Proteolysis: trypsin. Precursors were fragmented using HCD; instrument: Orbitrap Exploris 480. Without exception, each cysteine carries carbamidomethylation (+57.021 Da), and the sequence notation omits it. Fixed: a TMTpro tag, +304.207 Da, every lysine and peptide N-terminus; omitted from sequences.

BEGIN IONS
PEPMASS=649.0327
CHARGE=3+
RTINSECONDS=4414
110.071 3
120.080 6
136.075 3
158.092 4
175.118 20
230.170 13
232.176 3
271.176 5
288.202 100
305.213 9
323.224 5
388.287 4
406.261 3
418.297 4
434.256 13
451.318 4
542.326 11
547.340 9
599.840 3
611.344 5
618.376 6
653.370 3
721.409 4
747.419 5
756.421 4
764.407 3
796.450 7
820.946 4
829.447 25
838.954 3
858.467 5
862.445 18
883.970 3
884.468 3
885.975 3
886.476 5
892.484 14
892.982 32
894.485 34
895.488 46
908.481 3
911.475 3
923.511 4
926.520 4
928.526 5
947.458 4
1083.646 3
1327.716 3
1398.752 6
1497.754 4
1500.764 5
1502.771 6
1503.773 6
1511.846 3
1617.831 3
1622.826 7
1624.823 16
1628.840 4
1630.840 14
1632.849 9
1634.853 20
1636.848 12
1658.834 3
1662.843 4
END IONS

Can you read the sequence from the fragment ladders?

For precursor m/z 649.0327 and charge 3+: neutral mass 1944.076 Da.

The y-ion series, read from the C-terminus, with a start of 19.018 (water plus a proton):
y1 175.118: +156.100 = R
y2 288.202: +113.084 = L/I
y ion 1083.646: +795.444 = residues not identified by this step
y ion 1327.716: +244.070 = possibly D + E, or M(+15.99) + P
y ion 1398.752: +71.036 = A
y ion 1511.846: +113.094 = L/I
Taking the last y ion from MH+ leaves 433.24 = E with the terminal +304.21

b series, read from the N-terminus, starting from a proton (1.007):
b1 434.256: +433.249 = E with the terminal +304.21
b2 547.340: +113.084 = L/I
b3 618.376: +71.036 = A
b4 747.419: +129.043 = a gap consistent with E
b5 862.445: +115.026 = D

Putting the steps together: ELA<129.043>D<795.444>LR. This is not a full sequence. Each L may be isoleucine.

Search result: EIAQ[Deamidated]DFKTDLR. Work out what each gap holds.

129.043 Da is Q[Deamidated], whose residues add up to 129.043.
795.444 Da is FK[TMTpro]TD, whose residues add up to 795.445.
Calculated mass 1944.081 Da; observed 1944.076 Da.

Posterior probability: 99%
Ions assigned: 120.080 immonium F | 158.092 y1-NH3 | 175.118 y1 | 271.176 y2-NH3 | 288.202 y2 | 305.213 tag ion | 406.261 a1 | 434.256 b1 | 542.326 y6^2 | 547.340 b2 | 599.840 y7^2 | 618.376 b3 | 721.409 b7^2 | 747.419 b4 | 756.421 y10^2 | 796.450 internal DFKT | 829.447 b9^2 | 862.445 b5 | 1083.646 y6 | 1327.716 y8 | 1398.752 y9 | 1511.846 y10